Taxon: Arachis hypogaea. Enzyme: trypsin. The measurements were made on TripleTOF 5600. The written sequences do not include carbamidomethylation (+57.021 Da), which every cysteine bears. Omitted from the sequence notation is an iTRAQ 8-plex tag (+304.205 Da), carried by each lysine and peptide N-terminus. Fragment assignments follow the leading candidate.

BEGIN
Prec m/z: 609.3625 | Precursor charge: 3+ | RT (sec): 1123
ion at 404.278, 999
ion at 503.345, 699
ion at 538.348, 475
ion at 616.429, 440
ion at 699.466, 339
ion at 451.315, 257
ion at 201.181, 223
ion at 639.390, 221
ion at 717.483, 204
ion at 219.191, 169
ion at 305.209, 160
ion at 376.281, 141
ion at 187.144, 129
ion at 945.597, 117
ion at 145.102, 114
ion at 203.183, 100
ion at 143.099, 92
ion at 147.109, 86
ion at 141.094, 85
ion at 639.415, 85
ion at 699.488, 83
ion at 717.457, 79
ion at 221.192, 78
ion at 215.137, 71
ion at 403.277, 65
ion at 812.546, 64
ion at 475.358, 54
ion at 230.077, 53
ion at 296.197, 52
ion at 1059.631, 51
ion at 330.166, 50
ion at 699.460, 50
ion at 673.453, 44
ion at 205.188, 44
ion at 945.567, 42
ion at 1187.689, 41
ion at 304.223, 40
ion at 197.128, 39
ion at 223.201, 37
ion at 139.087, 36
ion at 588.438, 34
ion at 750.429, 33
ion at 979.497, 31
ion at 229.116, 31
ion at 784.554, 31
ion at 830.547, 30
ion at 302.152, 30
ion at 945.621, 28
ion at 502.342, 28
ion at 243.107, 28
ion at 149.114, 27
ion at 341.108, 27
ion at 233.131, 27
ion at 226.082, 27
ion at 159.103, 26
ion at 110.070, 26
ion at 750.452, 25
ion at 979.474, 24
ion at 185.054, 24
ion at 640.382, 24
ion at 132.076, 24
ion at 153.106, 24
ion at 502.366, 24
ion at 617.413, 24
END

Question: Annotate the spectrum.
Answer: 404.278 = b_1 | 503.345 = b_2 | 538.348 = y_2 | 616.429 = b_3 | 699.466 = b_4-H2O | 451.315 = y_1 | 639.390 = y_3 | 717.483 = b_4 | 305.209 = whole tag | 376.281 = a_1 | 187.144 = LT-CO internal | 945.597 = b_6 | 215.137 = LT internal | 812.546 = b_5-H2O | 475.358 = a_2 | 230.077 = DN internal | 1059.631 = b_7 | 330.166 = TID internal | 1187.689 = b_8 | 197.128 = LT-H2O internal | 588.438 = a_3 | 750.429 = y_4-NH3 | 979.497 = y_6-NH3 | 229.116 = ID internal | 830.547 = b_5 | 243.107 = NQ internal

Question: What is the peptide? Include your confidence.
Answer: VVLTIDNQTSK (secure)